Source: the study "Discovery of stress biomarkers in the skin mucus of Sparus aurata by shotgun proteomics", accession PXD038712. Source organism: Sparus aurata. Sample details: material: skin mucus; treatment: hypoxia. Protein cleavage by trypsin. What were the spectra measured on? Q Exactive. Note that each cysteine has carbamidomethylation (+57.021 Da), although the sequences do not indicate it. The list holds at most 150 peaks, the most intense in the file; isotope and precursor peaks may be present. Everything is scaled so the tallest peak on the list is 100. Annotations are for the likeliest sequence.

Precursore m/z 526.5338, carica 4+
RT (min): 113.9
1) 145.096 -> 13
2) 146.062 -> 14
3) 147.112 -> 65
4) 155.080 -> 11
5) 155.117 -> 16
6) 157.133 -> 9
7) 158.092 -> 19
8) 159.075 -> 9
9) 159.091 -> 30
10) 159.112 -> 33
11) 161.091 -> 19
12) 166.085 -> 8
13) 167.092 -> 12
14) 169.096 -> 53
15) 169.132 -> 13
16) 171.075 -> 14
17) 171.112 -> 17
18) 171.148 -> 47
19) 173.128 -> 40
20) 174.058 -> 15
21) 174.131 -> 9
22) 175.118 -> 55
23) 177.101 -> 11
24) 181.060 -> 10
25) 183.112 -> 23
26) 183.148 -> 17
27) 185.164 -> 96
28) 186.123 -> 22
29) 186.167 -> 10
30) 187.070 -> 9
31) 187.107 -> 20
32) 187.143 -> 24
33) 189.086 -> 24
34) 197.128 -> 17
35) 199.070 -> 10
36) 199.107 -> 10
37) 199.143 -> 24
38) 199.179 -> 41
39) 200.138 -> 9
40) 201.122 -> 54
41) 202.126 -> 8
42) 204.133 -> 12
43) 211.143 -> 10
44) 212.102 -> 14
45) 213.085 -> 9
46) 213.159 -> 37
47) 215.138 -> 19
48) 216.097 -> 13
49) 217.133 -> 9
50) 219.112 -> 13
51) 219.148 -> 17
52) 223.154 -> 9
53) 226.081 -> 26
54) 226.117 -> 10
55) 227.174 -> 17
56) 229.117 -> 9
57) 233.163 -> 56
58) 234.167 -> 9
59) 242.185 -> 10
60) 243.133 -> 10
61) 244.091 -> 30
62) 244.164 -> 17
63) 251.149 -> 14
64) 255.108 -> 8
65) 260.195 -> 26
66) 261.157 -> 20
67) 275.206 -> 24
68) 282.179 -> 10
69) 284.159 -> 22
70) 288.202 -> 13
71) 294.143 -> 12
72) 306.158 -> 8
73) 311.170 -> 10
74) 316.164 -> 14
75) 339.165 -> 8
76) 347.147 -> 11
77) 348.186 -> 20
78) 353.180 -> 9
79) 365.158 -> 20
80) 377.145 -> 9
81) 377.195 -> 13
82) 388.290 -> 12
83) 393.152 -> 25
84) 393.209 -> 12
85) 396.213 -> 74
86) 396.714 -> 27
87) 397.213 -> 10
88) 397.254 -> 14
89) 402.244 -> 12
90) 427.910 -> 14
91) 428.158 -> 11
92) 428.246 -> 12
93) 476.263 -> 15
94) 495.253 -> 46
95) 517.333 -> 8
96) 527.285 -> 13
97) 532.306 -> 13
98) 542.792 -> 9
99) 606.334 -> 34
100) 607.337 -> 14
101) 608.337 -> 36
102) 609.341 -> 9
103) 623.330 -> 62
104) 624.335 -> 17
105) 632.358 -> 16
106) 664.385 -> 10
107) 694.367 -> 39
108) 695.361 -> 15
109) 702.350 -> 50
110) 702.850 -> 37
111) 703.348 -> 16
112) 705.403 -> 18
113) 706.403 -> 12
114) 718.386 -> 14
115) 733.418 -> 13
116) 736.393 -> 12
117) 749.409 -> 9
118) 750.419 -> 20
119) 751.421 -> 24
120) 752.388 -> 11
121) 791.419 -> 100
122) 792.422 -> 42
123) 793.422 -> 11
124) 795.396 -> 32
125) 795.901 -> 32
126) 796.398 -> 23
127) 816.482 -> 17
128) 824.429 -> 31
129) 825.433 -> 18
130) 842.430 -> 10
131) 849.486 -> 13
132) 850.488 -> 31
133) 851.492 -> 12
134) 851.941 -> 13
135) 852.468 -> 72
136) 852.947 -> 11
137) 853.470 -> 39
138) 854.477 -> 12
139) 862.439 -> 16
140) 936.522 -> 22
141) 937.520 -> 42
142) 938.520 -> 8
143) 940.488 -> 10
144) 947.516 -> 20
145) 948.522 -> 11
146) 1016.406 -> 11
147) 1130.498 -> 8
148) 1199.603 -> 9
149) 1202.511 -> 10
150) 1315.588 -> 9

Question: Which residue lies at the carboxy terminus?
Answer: It is lysine (K).

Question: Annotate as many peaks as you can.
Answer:
y1 147.11
a2 185.16
a2 M+1 186.17
b2 213.16
y2 275.21
b3-H2O 282.18
y3 388.29
y4 517.33
y9++ 542.79
y5 632.36
y12++ 702.35
y12++ M+1 702.85
y12++ M+2 703.35
y14++ 795.40
y14++ M+1 795.90
y14++ M+2 796.40
y7 816.48
y15++ 851.94
y8 947.52
y8 M+1 948.52
y10 1199.60

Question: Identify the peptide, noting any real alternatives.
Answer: VISTLSVGFDHMALDEIKK
Confidence in the match: near certain, 99%

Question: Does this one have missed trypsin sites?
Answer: Cleavage was missed after K18, for a total of 1.